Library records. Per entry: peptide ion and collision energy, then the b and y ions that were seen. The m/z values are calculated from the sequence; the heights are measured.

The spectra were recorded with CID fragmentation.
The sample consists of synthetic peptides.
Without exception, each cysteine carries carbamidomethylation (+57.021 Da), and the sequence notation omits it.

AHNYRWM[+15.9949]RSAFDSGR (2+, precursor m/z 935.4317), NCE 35
```text
319.172, 538 <y(3)>
739.337, 154 <y(7)>
776.349, 538 <b(12)++>
848.376, 768 <b(14)++>
895.438, 999 <y(8)>
1131.526, 77 <b(8)>
1551.691, 538 <b(12)>
```

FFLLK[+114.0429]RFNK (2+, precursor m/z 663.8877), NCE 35
```text
261.156, 150 <y(2)>
295.144, 759 <b(2)>
382.229, 10 <b(5)++>
403.735, 40 <y(5)++>
408.228, 579 <b(3)>
460.277, 160 <y(6)++>
516.819, 999 <y(7)++>
521.312, 80 <b(4)>
533.813, 140 <b(7)++>
564.325, 480 <y(4)>
590.353, 539 <y(8)++>
763.450, 190 <b(5)>
806.463, 619 <y(5)>
919.551, 659 <b(6)>
1032.631, 380 <y(7)>
1066.620, 280 <b(7)>
1180.663, 280 <b(8)>
```

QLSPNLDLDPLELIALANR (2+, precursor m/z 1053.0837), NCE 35
```text
329.182, 20 <b(3)>
360.199, 153 <y(3)>
473.283, 163 <y(4)>
540.278, 10 <b(5)>
544.320, 377 <y(5)>
653.362, 41 <b(6)>
657.404, 163 <y(6)>
669.393, 61 <y(12)++>
768.389, 41 <b(7)>
770.488, 184 <y(7)>
840.470, 20 <y(15)++>
881.473, 82 <b(8)>
888.996, 999 <y(16)++>
899.531, 112 <y(8)>
932.512, 764 <y(17)++>
989.054, 31 <y(18)++>
996.500, 194 <b(9)>
1012.615, 31 <y(9)>
1093.552, 20 <b(10)>
1109.668, 856 <y(10)>
1206.636, 20 <b(11)>
1224.695, 469 <y(11)>
1335.679, 41 <b(12)>
1337.779, 235 <y(12)>
1448.763, 51 <b(13)>
1452.806, 357 <y(13)>
1561.847, 71 <b(14)>
1565.890, 71 <y(14)>
1632.884, 41 <b(15)>
1679.933, 20 <y(15)>
1745.968, 61 <b(16)>
1776.985, 163 <y(16)>
1817.005, 31 <b(17)>
1864.017, 51 <y(17)>
1931.048, 20 <b(18)>
```